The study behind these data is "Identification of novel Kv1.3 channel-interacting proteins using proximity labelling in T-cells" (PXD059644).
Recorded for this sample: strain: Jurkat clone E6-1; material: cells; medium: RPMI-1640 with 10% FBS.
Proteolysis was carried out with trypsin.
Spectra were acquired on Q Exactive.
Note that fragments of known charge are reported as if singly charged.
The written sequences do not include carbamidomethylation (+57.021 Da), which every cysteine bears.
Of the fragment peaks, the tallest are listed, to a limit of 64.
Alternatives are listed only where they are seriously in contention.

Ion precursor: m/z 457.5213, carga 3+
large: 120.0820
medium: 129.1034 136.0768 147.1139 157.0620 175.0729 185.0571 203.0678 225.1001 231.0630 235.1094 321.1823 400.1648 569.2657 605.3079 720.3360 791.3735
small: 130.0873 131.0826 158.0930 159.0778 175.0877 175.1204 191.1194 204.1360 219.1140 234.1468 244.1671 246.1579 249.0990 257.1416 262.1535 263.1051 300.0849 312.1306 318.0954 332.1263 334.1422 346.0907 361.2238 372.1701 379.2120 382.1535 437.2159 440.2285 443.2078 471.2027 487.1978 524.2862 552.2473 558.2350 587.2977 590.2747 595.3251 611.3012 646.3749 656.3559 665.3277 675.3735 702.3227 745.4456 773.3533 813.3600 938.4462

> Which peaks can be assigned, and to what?
147.1139	y1 +K
234.1468	y2 +S
321.1823	y3 +S
605.3079	y5 +FH
720.3360	y6 +D
791.3735	y7 +A
938.4462	y8 +F
203.0678	b2 +SD
318.0954	b3 +D
129.1034	y1-H2O
130.0873	y1-NH3
440.2285	y4-H2O
587.2977	y5-H2O
702.3227	y6-H2O
185.0571	b2-H2O
300.0849	b3-H2O
175.0729	a2
191.1194	FA-CO internal
219.1140	FA internal
225.1001	HS internal
231.0630	DD internal
235.1094	DF-CO internal
263.1051	DF internal
312.1306	HSS internal
334.1422	DFA internal
346.0907	DDD internal
372.1701	FHS internal
400.1648	DFH internal
471.2027	ADFH internal
487.1978	DFHS internal
120.0820	F immonium

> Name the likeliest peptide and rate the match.
1. SDDDFADFHSSK (0.99)

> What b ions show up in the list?
b2 and b3.

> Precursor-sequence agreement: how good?
Computed m/z 457.5214, giving -0.1 ppm error.

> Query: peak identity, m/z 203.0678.
Assignment for m/z 203.0678: b2, i.e. the first 2 residues (SD), charge 1+.